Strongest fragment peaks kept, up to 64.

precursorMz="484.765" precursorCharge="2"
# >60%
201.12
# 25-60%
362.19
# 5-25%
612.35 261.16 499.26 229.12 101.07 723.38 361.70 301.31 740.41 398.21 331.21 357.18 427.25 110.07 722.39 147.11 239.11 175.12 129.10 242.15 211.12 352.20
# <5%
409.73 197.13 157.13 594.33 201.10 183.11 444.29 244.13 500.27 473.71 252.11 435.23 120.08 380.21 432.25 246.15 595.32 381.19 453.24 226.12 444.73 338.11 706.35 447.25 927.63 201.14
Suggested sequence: DLQLTHNK (0.99)
Formula: C41H69N13O14
Cleavages seen: 7 of 7
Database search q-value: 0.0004
Measured neutral mass: 967.515 Da
Termini: one end was not made by the enzyme
Order not fixed by the main ion series: none
Identified fragments: 201.12 = a2, 362.19 = y6-NH3++, 612.35 = y5, 261.16 = y2, 499.26 = y4, 229.12 = b2, 101.07 = Imm-Q, 723.38 = y6-NH3, 361.70 = y6-H2O++, 740.41 = y6, 398.21 = y3, 357.18 = b3, 427.25 = y7++, 110.07 = Imm-H, 722.39 = y6-H2O, 147.11 = y1, 239.11 = internal TH, 129.10 = y1-H2O, 242.15 = internal LQ, 211.12 = internal TH-CO, 352.20 = internal LTH, 594.33 = y5-H2O, 244.13 = y2-NH3, 252.11 = internal HN, 380.21 = y3-H2O, 595.32 = y5-NH3, 381.19 = y3-NH3, 453.24 = b4-NH3

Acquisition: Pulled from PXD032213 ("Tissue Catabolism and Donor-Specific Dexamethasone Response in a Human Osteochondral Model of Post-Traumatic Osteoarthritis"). Sample source (organism): Homo sapiens. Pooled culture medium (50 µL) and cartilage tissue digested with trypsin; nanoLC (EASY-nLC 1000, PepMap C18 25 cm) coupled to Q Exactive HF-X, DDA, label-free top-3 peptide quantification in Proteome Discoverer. The sample: material: articular cartilage; clinical group: normal (Collins grade 0-1); treatment: no treatment; time: 21 days culture; medium: low-glucose phenol red-free DMEM. Protein cleavage by trypsin. The fragmentation method was HCD, and the measurements were made on Q Exactive HF-X.